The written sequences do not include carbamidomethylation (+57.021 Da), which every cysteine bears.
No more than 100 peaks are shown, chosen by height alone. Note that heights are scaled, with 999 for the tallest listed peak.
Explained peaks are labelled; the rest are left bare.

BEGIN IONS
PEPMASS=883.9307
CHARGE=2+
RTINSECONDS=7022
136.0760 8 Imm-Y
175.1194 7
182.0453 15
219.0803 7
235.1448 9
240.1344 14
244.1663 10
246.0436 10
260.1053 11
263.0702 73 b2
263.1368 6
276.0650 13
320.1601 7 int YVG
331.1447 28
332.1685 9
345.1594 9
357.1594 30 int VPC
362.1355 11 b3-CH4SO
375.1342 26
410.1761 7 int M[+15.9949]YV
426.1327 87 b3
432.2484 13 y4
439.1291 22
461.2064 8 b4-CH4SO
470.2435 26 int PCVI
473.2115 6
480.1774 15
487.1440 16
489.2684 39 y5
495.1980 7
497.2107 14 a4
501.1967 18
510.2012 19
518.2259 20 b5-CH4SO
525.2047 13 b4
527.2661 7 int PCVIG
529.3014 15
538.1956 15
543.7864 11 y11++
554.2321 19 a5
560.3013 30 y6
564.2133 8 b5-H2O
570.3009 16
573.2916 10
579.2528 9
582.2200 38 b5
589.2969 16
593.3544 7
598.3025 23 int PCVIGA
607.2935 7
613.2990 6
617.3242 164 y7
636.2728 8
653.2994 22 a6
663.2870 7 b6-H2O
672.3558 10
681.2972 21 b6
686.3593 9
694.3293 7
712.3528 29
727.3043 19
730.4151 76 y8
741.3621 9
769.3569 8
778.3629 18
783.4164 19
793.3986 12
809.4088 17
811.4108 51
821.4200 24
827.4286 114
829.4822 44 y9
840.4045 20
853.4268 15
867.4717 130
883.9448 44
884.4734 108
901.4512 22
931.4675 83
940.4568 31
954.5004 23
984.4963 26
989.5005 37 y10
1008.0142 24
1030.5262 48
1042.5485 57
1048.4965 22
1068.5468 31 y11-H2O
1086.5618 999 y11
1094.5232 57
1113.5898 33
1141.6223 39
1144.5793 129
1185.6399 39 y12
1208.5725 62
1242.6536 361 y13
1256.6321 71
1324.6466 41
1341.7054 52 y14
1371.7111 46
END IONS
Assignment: DM[+15.9949]YVGVPCVIGAGGVEK [0.99]
PTMs: oxidation on M2 | Formula: C76H123N19O25S2 | Intensity explained: 56% | Bond coverage: 12 of 16 | Measured neutral mass: 1765.847 Da | Residues the ladder does not order: D1-M2, G14-K17
Apparently also in the isolation window: VCDYVSATIGSQIDVSKPSNPDAVK, charge 3, m/z 884.11; its peaks: b2 260.1053; b3 375.1342; y5 529.3014; b4 538.1956; y8 827.4286; y10 1042.5485; y11 1141.6223

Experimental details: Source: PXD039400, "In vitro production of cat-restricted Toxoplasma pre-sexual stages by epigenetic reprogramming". Species listed for the study: Homo sapiens and Toxoplasma gondii RH. Conditions of this sample: strain: RH AP2XII-1 mAID / AP2XI-2 mAID; material: infected human foreskin fibroblast cells; genotype: AP2XII-1 and AP2XI-2 conditional double knockdown (auxin-inducible degron); treatment: indole-3-acetic acid (AP2 depletion); time: 48 h; medium: DMEM with 10% fetal bovine serum. The protease here was trypsin. Source instrument: Q Exactive HF.